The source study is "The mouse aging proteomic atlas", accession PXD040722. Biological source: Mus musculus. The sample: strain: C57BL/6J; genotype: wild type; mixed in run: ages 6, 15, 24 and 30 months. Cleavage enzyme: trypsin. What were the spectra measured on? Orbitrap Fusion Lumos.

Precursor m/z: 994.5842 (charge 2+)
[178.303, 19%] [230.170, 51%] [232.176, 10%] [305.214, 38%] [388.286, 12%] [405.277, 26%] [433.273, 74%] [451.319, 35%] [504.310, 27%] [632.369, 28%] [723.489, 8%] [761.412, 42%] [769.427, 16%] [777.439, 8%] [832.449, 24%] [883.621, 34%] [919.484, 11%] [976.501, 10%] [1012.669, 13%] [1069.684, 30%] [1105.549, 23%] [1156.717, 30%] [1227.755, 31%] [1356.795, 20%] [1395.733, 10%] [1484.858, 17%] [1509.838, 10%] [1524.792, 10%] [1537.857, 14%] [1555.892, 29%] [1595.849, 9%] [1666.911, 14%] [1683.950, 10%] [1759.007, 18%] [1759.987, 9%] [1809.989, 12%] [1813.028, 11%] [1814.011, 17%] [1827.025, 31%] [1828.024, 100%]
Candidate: (tmtpro)-QAQEASGEK(tmtpro)K(tmtpro) [99%]
Modified residues: a TMTpro tag on the N-terminus, a TMTpro tag on K9 and a TMTpro tag on K10
Molecular formula: C67[13C]21H149N17[15N]6O27
Protein match: Leiomodin-1 (Lmod1, Q8BVA4)
Protein's organism: Mus musculus
Stretches of unproven order: none
Peaks accounted for:
intact tag: 305.214
a1: 405.277
b1: 433.273
y1: 451.319
b2: 504.310
b3: 632.369
b4: 761.412
b9(2+): 769.427
b5: 832.449
y2: 883.621
b6: 919.484
b7: 976.501
y3: 1012.669
y4: 1069.684
b8: 1105.549
y5: 1156.717
y6: 1227.755
y7: 1356.795
y8: 1484.858
b9: 1537.857
y9: 1555.892